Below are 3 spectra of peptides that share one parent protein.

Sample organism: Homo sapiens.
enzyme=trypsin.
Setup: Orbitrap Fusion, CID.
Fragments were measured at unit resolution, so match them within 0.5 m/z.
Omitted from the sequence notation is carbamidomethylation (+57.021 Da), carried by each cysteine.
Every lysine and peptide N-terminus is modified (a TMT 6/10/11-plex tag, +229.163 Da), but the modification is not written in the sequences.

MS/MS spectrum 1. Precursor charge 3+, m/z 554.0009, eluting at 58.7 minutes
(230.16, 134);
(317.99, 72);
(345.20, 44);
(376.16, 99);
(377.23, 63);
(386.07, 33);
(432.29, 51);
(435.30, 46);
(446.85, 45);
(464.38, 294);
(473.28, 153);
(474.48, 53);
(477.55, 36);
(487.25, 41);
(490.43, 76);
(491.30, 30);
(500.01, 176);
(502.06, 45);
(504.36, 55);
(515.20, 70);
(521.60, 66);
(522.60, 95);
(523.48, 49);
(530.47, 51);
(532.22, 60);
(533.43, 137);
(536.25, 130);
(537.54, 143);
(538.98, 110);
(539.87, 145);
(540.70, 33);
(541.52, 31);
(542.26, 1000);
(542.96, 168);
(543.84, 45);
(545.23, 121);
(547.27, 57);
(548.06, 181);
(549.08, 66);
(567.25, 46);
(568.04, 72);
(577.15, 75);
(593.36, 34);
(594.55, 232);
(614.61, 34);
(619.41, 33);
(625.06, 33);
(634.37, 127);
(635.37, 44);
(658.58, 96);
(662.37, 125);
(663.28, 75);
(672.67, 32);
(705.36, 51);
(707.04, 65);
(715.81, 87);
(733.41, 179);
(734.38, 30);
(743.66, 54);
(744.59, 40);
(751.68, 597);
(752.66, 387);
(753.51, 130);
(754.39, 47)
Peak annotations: 376.16 y1 +K, 473.28 y2 +P, 464.38 y4++ +PK, 500.01 y5++ +A, 658.58 y8++ +STE, 345.20 b1 +D, 432.29 b2 +S, 533.43 b3 +T, 662.37 b4 +E, 733.41 b5 +A, 594.55 b7++ +PK, 548.06 p-H2O+++, 474.48 y2 13C, 734.38 b5 13C
Top hit: DSTEAPKPK (confidence 0.99)

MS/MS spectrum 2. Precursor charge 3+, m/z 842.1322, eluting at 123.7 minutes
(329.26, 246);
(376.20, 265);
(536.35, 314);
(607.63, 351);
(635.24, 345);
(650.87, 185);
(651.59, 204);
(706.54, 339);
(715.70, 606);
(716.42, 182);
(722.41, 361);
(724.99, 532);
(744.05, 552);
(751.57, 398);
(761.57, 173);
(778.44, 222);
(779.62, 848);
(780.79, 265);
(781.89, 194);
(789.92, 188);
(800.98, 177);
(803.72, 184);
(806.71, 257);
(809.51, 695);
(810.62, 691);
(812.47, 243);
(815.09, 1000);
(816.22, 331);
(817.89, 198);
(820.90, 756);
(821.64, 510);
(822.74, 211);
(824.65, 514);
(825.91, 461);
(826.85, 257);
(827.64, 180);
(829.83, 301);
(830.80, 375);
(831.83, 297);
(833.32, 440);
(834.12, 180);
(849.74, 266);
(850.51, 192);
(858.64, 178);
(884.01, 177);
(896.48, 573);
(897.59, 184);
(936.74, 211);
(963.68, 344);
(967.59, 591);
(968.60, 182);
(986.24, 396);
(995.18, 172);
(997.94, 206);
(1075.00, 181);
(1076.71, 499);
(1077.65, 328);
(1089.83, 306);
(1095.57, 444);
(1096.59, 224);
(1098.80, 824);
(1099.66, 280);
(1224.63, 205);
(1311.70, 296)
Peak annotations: 376.20 y1 +K, 536.35 y2 +C, 722.41 y4 +SV, 809.51 y5 +S, 896.48 y6 +S, 967.59 y7 +A, 1095.57 y9 +GA, 1224.63 y10 +E, 1311.70 y11 +S, 724.99 y12++ +H, 1098.80 y19++, 329.26 b1 +V, 751.57 b5, 963.68 b7 +VL, 1076.71 b8 +L, 607.63 b9++ +H, 650.87 b10++ +S, 715.70 b11++ +E, 744.05 b12++ +G, 779.62 b13++ +A, 815.09 b14++ +A, 858.64 b15++ +S, 995.18 b18++ +SSV, 1075.00 b19++ +C, 849.74 b15-H2O++, 936.74 b17-H2O++, 635.24 y3 or y16+++, 897.59 y6 13C, 968.60 y7 13C, 1077.65 b8 13C, 1096.59 y9 13C
Top hit: VPVPEVLLHSEGAASSSVCK (confidence 0.99)

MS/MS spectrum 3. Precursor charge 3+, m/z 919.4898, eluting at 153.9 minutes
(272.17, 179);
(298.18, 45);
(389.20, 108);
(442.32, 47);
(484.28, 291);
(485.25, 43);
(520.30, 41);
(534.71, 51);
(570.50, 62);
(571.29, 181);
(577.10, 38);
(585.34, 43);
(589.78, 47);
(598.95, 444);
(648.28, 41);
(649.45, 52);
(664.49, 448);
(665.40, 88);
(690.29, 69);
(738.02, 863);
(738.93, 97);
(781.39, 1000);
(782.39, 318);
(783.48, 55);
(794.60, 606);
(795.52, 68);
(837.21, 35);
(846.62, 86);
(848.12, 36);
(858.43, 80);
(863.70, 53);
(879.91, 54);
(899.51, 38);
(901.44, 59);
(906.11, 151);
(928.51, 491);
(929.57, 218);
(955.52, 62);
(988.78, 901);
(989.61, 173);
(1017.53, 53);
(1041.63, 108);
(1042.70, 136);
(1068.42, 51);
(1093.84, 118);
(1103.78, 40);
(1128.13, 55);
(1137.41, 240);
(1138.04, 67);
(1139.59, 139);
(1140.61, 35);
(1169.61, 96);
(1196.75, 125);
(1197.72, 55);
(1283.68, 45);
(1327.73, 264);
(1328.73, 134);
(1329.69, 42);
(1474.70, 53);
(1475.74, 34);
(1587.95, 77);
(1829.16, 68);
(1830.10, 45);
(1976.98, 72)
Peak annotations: 272.17 y2 +PR, 484.28 y4 +PD, 571.29 y5 +S, 781.39 y7 +PL, 928.51 y8 +F, 1041.63 y9 +I, 1169.61 y10 +Q, 585.34 y10++, 901.44 y16++, 442.32 b2 +VL, 955.52 b7, 1139.59 b9 +LA, 1196.75 b10 +G, 598.95 b10++, 1327.73 b11 +M, 664.49 b11++, 1474.70 b12 +F, 738.02 b12++, 1587.95 b13 +L, 794.60 b13++, 858.43 b14++ +Q, 1829.16 b15 +I, 988.78 b16++ +F, 1093.84 b18++ +PL, 1137.41 b19++ +S, 906.11 b15-H2O++, 1128.13 b19-H2O++, 485.25 y4 13C, 782.39 y7 13C, 929.57 y8 13C, 1140.61 b9 13C, 1197.72 b10 13C, 1328.73 b11 13C, 1475.74 b12 13C, 1830.10 b15 13C
Top hit: VLGPEDDLAGMFLQIFPLSPDPR (confidence 0.99)

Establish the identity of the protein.
Integrator complex subunit 1 (INTS1, Q8N201).